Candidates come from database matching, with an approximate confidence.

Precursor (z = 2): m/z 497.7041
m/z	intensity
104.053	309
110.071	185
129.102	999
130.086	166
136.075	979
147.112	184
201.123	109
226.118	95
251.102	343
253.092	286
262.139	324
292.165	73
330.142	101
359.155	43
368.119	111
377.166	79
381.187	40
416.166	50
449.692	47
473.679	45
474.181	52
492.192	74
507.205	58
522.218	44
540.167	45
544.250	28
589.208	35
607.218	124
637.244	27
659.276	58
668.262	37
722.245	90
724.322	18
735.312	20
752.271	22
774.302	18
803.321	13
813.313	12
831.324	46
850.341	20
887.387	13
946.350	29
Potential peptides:
1) [+42.0106]-FPTDDDDK (prob. 0.99)
Modified residues: acetylation on the N-terminus; Molecular formula: C42H59N9O19; Calculated mass: 993.3927 Da; Mass error: +0.9 ppm; Intensity explained: 38%; Protein match: Trypsin (P00761); Location: 1-8; Measured neutral mass: 993.394 Da; Order taken from the database: F1-T3
Labelled peaks:
129.102,y1-H2O
130.086,y1-NH3
147.112,y1
262.139,y2
359.155,y3-H2O
377.166,y3
474.181,y4-H2O
492.192,y4
589.208,y5-H2O
607.218,y5

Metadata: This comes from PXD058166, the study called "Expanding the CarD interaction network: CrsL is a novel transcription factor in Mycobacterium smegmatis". Sample from Mycolicibacterium smegmatis. Conditions of this sample: material: cells; genotype: CarD-FLAG; treatment: anhydrotetracycline induction; dose: 1 ng/mL anhydrotetracycline; time: exponential phase (6 h); medium: Middlebrook 7H9 with 0.2% glycerol and 0.05% Tween 80; extract: anti-FLAG immunoprecipitation eluate. Digestion of the proteins employed trypsin. MS instrument: Orbitrap Fusion Lumos | fragmentation: HCD.